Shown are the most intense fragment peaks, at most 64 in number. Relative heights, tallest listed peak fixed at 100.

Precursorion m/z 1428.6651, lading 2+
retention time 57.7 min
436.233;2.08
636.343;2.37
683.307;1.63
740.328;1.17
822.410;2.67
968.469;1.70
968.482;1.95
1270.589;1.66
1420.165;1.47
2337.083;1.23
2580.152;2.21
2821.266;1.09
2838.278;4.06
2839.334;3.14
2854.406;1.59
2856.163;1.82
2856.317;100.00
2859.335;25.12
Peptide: LYNEYGLNSQSSMVSDVFGESINFR
Match confidence: 90%
Precursor mass error: +2.9 ppm; Matched intensity: 74%; Cleavages seen: 8 of 24; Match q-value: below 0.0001; Order not shown by the fragments: L1-Y2, N3-E4, L7-V14, S15-F18, G19-E20, S21-I22, N23-R25
Labelled peaks: 2856.317 (precursor); 822.410 (y7); 636.343 (y5); 2580.152 (y23); 436.233 (y3); 1270.589 (y11); 683.307 (b5); 1420.165 (precursor-17^2+); 2337.083 (y21); 740.328 (b6)

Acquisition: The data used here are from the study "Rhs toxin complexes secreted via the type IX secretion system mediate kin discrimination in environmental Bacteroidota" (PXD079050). The biological material was derived from Chryseobacterium nematophagum. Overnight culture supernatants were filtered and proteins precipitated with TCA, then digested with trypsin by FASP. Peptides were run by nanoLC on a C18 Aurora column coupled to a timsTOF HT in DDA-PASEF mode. Conditions of this sample: material: culture supernatant (secreted proteins); time: overnight culture; extract: TCA precipitation. The digest was prepared with trypsin. Spectrometer: timsTOF HT.